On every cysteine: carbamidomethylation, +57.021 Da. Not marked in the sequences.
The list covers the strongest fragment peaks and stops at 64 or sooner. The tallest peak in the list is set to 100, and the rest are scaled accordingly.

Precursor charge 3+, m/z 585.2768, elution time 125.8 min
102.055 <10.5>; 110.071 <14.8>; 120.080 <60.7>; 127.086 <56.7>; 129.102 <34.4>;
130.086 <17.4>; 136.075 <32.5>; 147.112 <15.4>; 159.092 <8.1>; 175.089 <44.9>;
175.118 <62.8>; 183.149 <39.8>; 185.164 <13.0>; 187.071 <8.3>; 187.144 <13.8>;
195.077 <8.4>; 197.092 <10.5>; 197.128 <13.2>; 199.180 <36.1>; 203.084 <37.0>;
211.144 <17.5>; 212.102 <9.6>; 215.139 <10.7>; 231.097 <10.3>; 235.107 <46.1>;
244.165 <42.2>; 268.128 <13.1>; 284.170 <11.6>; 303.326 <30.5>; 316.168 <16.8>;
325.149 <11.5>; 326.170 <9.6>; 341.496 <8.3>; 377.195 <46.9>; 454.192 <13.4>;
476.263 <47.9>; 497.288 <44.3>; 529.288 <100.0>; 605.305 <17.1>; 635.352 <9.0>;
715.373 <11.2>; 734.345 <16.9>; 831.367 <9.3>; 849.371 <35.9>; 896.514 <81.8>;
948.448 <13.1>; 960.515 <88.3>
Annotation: imm. E 102.055, a2 175.089, y1 175.118, b2 203.084, b3 316.168, y3 377.195, y4 476.263, y5 605.305, y6 734.345, y7-18 831.367, y7 849.371, y8 948.448
Match: AMLLTEM[Oxidation]VDEEVAMR
Confidence: 0.99
Modifications: oxidation on M7 | Precursor error: -0.6 ppm | Observed mass: 1752.809 Da | Residues the ladder does not order: A1-M2, L4-M7, A13-M14

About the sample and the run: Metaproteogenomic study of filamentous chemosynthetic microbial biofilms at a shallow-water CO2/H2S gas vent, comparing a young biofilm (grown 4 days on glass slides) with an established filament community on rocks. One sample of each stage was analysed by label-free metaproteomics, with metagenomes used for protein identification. The sample: organism: microbial mat metagenome (Epsilon- and Gammaproteobacteria); material: filamentous microbial biofilm; setting: shallow-water marine gas vent, about 3 m depth; extract: total protein, Laemmli buffer and urea, in-gel trypsin digest; method: label-free nanoLC-MS/MS, C18, Q Exactive HF, data-dependent acquisition. The enzyme used for digestion was trypsin.